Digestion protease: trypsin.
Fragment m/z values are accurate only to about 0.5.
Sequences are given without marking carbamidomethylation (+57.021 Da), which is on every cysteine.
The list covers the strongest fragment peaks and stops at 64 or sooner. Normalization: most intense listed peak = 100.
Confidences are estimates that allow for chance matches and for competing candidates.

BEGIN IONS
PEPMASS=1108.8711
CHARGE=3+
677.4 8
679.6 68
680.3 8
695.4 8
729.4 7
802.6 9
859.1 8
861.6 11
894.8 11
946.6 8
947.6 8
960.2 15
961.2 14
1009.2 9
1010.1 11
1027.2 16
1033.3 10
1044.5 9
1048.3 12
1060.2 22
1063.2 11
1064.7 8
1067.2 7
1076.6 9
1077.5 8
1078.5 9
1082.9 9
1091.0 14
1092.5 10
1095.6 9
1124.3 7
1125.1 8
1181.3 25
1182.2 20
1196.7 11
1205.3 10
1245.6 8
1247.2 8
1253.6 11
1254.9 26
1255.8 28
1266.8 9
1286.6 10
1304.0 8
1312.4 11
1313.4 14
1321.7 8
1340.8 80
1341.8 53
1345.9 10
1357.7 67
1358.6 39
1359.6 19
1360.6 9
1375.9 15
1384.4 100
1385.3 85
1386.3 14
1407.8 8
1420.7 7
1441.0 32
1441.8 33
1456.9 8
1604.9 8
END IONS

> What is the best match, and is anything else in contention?
1) LDSELSGDFLETVMALFVPPAHYDAWCIK | 0.99

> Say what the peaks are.
677.4	y5
679.6	y11^2
802.6	y13^2
859.1	y14^2
861.6	b16^2
894.8	y15^2
960.2	y16^2
1033.3	b19^2
1060.2	y18^2
1092.5	y8
1181.3	y20^2
1254.9	y21^2
1312.4	y22^2
1340.8	y23^2
1357.7	y11
1358.6	y11 13C
1384.4	y24^2
1441.0	y25^2
1456.9	y12

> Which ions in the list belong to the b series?
b16 and b19.

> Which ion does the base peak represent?
m/z 1384.4: y24^2, the last 24 residues (SGDFLETVMALFVPPAHYDAWCIK), charge 2+.